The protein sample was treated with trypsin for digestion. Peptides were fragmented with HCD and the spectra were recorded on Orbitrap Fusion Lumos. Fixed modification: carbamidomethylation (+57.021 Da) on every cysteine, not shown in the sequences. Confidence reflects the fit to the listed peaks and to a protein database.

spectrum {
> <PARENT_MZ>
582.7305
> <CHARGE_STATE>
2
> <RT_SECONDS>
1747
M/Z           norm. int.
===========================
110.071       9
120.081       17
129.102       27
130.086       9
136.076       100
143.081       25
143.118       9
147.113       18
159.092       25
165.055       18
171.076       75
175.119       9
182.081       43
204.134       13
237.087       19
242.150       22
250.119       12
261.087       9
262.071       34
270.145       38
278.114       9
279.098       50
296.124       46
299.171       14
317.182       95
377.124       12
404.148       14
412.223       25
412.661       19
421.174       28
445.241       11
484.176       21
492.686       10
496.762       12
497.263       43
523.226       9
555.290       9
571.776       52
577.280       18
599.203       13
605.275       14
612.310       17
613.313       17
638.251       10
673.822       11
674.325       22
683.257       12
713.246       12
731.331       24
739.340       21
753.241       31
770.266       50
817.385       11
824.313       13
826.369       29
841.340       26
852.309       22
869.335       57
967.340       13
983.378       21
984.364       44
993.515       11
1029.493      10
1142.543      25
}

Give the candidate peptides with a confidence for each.
1) WCHDNGVNY: 99%

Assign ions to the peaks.
110.071 [imm(H)] | 136.076 [imm(Y)] | 159.092 [imm(W)] | 182.081 [y1] | 278.114 [y2-H2O] | 279.098 [y2-NH3] | 296.124 [y2] | 377.124 [b6-NH3(2+)] | 484.176 [b3] | 599.203 [b4] | 713.246 [b5] | 753.241 [b6-NH3] | 770.266 [b6] | 841.340 [a7] | 852.309 [b7-NH3] | 869.335 [b7] | 983.378 [b8]